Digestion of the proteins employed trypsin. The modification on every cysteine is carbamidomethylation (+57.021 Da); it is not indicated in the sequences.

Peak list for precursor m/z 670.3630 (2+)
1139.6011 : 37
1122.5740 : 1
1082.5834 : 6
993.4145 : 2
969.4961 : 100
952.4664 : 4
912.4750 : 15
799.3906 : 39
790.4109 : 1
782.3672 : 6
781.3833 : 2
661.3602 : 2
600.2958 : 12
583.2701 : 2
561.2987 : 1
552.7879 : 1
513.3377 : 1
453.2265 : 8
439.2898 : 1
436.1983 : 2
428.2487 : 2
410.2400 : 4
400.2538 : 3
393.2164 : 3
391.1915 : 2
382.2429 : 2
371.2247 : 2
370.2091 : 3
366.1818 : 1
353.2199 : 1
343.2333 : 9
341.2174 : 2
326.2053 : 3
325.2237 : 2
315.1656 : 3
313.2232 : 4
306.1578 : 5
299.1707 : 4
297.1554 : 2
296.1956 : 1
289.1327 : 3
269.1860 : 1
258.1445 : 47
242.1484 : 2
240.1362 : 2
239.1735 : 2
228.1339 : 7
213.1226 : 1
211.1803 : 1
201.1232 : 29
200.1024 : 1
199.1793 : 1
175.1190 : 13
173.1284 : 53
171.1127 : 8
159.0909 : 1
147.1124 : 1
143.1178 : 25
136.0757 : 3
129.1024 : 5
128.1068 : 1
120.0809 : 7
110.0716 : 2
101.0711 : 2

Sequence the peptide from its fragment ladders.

Charge 2+ and m/z 670.3630 put the neutral mass of the precursor at 1338.711 Da.

y ions in order from the C-terminus, measured from water plus a proton (19.018):
y1 175.1190: +156.1012 = R
y2 306.1578: +131.0388 = M
y3 453.2265: +147.0687 = F
y4 600.2958: +147.0693 = F
y6 799.3906: +199.0948 = a gap that may be A + Q (this step gives no order)
y7 912.4750: +113.0844 = L/I
y8 969.4961: +57.0211 = G
y9 1082.5834: +113.0873 = L/I
y10 1139.6011: +57.0177 = G
From the last y ion up to MH+: 200.12 = a gap that may be L/I + S, or T + V (this step gives no order)

Here is the b series, read from the N-terminus and starting from a proton (1.007):
b2 201.1232: +200.1159 = a gap that may be L/I + S, or T + V (this step gives no order)
b3 258.1445: +57.0213 = G
b4 371.2247: +113.0802 = L/I
b5 428.2487: +57.0240 = G

These singly charged ions give only part of the sequence: <200.1159>GLGL<199.0948>FFMR. I and L are not distinguished.

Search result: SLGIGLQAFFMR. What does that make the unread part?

Gap 200.1159 -> SL (200.116)
Gap 199.0948 -> QA (199.096)
Calculated mass 1338.712 Da; observed 1338.711 Da.

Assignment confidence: 0.99
Peak assignments: 969.4961 [y8], 173.1284 [a2], 258.1445 [b3], 799.3906 [y6], 1139.6011 [y10], 201.1232 [b2], 143.1178 [internal-LG-CO], 912.4750 [y7], 175.1190 [y1], 600.2958 [y4], 343.2333 [a4], 453.2265 [y3], 171.1127 [internal-LG], 120.0809 [immonium F], 228.1339 [internal-GIG], 1082.5834 [y9], 782.3672 [y6-NH3], 306.1578 [y2], 410.2400 [b5-H2O], 952.4664 [y8-NH3], 299.1707 [internal-GLQ], 370.2091 [internal-GLQA], 400.2538 [a5], 289.1327 [y2-NH3], 436.1983 [y3-NH3], 240.1362 [b3-H2O], 242.1484 [internal-LQ], 101.0711 [immonium Q], 428.2487 [b5], 661.3602 [parent-H2O 2+], 341.2174 [internal-LGIG], 583.2701 [y4-NH3], 371.2247 [b4], 1122.5740 [y10-NH3], 366.1818 [internal-AFF], 200.1024 [internal-QA], 353.2199 [b4-H2O]